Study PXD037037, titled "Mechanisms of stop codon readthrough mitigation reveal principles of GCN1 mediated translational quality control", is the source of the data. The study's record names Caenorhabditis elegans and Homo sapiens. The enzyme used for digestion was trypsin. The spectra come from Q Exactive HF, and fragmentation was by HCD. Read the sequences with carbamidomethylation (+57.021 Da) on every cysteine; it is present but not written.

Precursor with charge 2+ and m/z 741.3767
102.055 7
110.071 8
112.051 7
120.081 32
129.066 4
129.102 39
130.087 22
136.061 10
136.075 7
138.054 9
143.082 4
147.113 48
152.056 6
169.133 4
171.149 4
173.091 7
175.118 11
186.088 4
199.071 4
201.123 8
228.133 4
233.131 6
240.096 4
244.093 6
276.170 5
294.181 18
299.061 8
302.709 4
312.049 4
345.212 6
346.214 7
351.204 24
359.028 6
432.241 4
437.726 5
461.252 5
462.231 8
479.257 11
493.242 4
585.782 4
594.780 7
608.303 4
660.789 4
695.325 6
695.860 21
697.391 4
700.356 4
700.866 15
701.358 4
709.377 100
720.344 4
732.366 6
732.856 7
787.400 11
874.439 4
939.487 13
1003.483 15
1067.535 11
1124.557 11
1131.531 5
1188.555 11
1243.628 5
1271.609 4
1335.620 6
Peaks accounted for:
147.11  y1 +K
294.18  y2 +F
351.20  y3 +G
479.26  y4 +Q
608.30  y5 +E
695.33  y6 +S
787.40  b6
874.44  b7 +S
437.73  b7^2+
1003.48  b8 +E
1131.53  b9 +Q
1188.56  b10 +G
594.78  b10^2+
1335.62  b11 +F
129.10  y1-18
130.09  y1-17
276.17  y2-18
462.23  y4-17
939.49  b8-64
493.24  b8-18^2+
1067.54  b9-64
1124.56  b10-64
585.78  b10-18^2+
233.13  a2
732.37  precursor-18^2+
732.86  precursor-17^2+
102.06  immonium E
120.08  immonium F
Match: M(ox)IREIQSEQGFK
Posterior probability: 99%
Modifications: oxidation on M1
Calculated monoisotopic mass: 1480.7344 Da
Error: +3.0 ppm